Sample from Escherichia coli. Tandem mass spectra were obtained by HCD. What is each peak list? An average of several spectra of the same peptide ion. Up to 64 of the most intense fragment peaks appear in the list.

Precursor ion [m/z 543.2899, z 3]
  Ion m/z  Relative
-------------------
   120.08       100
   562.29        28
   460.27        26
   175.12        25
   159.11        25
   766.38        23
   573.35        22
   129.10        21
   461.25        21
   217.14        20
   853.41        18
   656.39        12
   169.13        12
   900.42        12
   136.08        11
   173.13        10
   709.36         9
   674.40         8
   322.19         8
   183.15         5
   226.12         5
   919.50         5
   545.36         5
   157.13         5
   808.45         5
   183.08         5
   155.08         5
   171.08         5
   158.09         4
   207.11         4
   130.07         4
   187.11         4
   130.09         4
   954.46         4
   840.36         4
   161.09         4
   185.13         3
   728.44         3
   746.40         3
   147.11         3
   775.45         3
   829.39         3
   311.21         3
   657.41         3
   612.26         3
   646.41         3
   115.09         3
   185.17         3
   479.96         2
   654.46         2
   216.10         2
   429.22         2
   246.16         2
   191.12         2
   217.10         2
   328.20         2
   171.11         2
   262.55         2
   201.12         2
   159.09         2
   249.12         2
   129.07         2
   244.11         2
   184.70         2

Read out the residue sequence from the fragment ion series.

Precursor m/z 543.2899 at 3+ works out to 1626.848 Da neutral mass.

y ladder from the C-terminus, baseline water + proton = 19.018:
y1 175.12: +156.10 = R
y2 246.16: +71.04 = A
y4 461.25: +215.09 = a gap (could be N + T, or Q + S, in either order)
y5 562.29: +101.04 = T
y6 709.36: +147.07 = F
y7 766.38: +57.02 = G
y8 853.41: +87.03 = S
y9 954.46: +101.05 = T
Remaining mass between the last y ion and MH+: 673.40 = a gap of unknown composition

The b series is read from the N-terminus and starts from a proton (1.007):
b ion 460.27: +459.26 = a gap of unknown composition
b ion 573.35: +113.08 = L/I
b ion 674.40: +101.05 = T
b ion 775.45: +101.05 = T
b ion 919.50: +144.05 = a gap (could be G + S, in either order)

What the steps support is {459.26}LTTSGFT{215.09}AR; they leave the rest open. L stands for leucine or isoleucine, which have the same mass.

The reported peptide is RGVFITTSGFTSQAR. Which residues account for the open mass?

The gap of 459.26 is RGVF, calculated 459.259.
The gap of 215.09 is SQ, calculated 215.091.
Calculated mass 1626.848 Da; observed 1626.848 Da.

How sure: very high
Fragment matches: {"F immonium": 120.08, "y5": 562.29, "b4": 460.27, "y1": 175.12, "y7": 766.38, "b5": 573.35, "y4": 461.25, "y8": 853.41, "b6-H2O": 656.39, "y6": 709.36, "b6": 674.40, "b9": 919.50, "a5": 545.36, "y1-NH3": 158.09, "y9": 954.46, "b7": 775.45, "a6": 646.41, "int SQ": 216.10, "y2": 246.16, "int FT": 249.12}